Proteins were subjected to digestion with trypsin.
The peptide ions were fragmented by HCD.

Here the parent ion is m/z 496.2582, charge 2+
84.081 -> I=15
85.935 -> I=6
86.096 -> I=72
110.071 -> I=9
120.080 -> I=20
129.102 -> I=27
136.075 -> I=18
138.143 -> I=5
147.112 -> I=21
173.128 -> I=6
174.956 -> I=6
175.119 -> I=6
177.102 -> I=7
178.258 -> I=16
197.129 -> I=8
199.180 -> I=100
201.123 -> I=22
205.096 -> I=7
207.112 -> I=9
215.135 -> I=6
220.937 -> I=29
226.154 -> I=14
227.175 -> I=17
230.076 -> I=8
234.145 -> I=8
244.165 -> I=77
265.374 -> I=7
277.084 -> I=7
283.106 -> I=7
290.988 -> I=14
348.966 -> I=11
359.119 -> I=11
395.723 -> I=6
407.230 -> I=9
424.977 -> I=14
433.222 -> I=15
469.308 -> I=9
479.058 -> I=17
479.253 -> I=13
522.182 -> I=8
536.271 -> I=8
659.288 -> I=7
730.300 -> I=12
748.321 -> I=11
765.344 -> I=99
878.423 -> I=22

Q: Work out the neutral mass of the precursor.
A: Take the m/z, subtract 1.00728, multiply what remains by 2, and you get 990.502 Da.

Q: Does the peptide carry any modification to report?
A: No modification to report.

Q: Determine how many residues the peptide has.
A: A total of 8 residues.

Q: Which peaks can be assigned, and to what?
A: imm. K-NH3 = 84.081; imm. L/I = 86.096; y1-H2O = 129.102; imm. Y = 136.075; y1 = 147.112; a2 = 199.180; y2-H2O = 226.154; b2 = 227.175; int ND = 230.076; y2 = 244.165; int NDE = 359.119; y3 = 407.230; int NDEY = 522.182; y4 = 536.271; y6 = 765.344; y7 = 878.423

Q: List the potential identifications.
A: IINDEYPK
Estimated confidence: firm, 99%

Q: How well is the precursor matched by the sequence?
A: A theoretical m/z of 496.2584 puts the error at -0.4 ppm.

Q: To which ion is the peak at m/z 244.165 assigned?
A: For m/z 244.165, the assignment is y2: the last 2 residues (PK), charge 1+.